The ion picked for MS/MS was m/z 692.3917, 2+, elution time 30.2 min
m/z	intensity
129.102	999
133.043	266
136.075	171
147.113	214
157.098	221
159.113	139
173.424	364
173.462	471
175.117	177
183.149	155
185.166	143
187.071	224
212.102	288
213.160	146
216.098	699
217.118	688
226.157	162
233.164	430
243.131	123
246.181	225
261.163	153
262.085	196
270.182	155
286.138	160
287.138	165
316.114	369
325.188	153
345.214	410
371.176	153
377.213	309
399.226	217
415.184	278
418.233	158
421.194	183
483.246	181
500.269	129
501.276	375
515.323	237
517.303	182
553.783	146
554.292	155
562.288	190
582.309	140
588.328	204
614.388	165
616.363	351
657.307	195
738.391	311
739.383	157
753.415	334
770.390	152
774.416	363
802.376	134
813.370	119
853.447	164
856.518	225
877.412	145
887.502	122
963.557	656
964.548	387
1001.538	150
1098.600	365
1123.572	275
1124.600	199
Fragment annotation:
  217.118 y2
  345.214 y3
  515.323 y5
  614.388 y6
  856.518 y8
  157.098 b2
  286.138 b3
  415.184 b4
  657.307 b6
  770.390 b7
  129.102 a2
  270.182 internal IVG
  316.114 internal GEE
  399.226 internal EIVG
Peptide call: VGEEIEIVGIKPT
Estimated confidence: 99%
Modifications: none
Calculated monoisotopic mass: 1382.7657 Da
Mass error: +2.3 ppm
Intensity explained: 27%
Cleavages seen: 9 of 12
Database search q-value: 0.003
From protein: Elongation factor Tu (tuf, Q8R603)
Position in protein: 239-251
Protein's organism: Fusobacterium nucleatum
Observed mass: 1382.769 Da
Specificity: one end was not made by the enzyme

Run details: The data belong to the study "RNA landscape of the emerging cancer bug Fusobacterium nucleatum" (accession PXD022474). The sample analysed here came from Fusobacterium nucleatum subsp. nucleatum ATCC 23726. Sample conditions: strain: ATCC 23726. enzyme=trypsin. The measurements used Orbitrap Fusion as the mass spectrometer and HCD for fragmentation.